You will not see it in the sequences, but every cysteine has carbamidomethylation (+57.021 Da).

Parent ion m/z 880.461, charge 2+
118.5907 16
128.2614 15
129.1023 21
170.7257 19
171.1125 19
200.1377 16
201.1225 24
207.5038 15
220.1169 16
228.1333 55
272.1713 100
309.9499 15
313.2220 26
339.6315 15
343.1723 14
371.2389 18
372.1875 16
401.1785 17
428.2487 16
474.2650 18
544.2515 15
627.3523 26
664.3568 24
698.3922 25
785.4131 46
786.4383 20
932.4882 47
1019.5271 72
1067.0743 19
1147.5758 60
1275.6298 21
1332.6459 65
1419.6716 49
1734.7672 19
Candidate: AVGLSGQQSFSAQQVPR, secure
Theoretical neutral mass: 1758.9013 Da | Explained intensity: 69% | Bonds covered: 13 of 16 | Measured neutral mass: 1758.907 Da | Residues the ladder does not order: A1-V2, P16-R17
Explained peaks: [(272.1713, "y2 +PR"), (371.2389, "y3 +V"), (627.3523, "y5 +QQ"), (698.3922, "y6 +A"), (785.4131, "y7 +S"), (932.4882, "y8 +F"), (1019.5271, "y9 +S"), (1147.5758, "y10 +Q"), (1275.6298, "y11 +Q"), (1332.6459, "y12 +G"), (1419.6716, "y13 +S"), (171.1125, "b2 +AV"), (228.1333, "b3 +G"), (428.2487, "b5 +LS"), (200.1377, "a3"), (201.1225, "internal-LS"), (401.1785, "internal-SGQQ")]

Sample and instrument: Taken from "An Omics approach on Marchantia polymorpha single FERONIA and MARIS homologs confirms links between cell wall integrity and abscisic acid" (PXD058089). The sample was sourced from Marchantia polymorpha. Sample details: run type: fraction series; material: thallus with rhizoids; pooled conditions: Tak-1, Tak-2, Mpfer-1, Mpmri-1; extract: strong cation exchange fractionation; fraction: SCX fraction 6. Digest: trypsin. Precursors were fragmented using HCD; instrument: Q Exactive Plus.